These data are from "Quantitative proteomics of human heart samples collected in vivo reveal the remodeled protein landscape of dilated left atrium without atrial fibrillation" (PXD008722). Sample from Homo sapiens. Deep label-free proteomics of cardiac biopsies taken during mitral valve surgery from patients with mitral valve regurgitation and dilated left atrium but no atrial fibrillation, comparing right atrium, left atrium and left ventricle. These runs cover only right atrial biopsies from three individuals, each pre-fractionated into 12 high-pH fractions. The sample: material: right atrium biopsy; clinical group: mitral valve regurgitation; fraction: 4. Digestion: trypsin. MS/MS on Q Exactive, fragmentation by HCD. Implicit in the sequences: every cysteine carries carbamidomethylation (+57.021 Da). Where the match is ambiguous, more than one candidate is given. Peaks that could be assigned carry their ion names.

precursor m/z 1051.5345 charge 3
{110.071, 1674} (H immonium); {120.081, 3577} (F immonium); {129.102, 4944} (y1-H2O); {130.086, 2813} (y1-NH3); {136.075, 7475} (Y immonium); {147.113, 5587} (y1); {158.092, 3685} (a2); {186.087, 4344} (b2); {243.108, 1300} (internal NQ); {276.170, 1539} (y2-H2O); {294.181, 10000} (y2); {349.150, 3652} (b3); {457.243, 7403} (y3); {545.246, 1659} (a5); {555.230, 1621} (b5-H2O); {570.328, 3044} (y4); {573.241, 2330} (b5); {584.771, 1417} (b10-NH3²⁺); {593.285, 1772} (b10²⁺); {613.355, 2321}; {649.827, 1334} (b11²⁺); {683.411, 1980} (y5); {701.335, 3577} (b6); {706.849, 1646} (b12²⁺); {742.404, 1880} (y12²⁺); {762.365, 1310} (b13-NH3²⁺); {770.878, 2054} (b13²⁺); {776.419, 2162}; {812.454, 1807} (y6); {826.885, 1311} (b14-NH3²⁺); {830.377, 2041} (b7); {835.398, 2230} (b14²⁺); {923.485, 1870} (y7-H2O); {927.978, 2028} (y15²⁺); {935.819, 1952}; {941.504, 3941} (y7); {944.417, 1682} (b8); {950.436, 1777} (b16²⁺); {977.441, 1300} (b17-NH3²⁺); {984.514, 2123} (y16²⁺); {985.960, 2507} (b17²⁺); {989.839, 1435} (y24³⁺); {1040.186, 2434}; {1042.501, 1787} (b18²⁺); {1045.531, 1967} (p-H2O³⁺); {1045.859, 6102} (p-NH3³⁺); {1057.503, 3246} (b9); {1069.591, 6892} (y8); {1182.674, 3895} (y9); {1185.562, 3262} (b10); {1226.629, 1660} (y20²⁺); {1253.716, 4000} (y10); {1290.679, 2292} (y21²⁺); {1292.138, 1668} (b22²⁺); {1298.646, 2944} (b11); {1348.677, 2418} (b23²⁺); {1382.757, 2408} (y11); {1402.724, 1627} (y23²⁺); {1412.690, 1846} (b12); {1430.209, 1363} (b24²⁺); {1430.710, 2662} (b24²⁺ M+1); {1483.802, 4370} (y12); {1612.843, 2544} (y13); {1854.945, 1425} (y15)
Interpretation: NAYSHKENLQLNQETEAIKEELLYFK 0.99
PTMs: none | Formula: C141H218N36O46 | Monoisotopic mass: 3151.5826 Da | Precursor mass error: -0.3 ppm | Backbone bonds with an ion: 23 of 25 | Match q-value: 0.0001 | Organism: Homo sapiens | Neutral mass: 3151.582 Da | Stretches of unproven order: N1-A2, S4-H5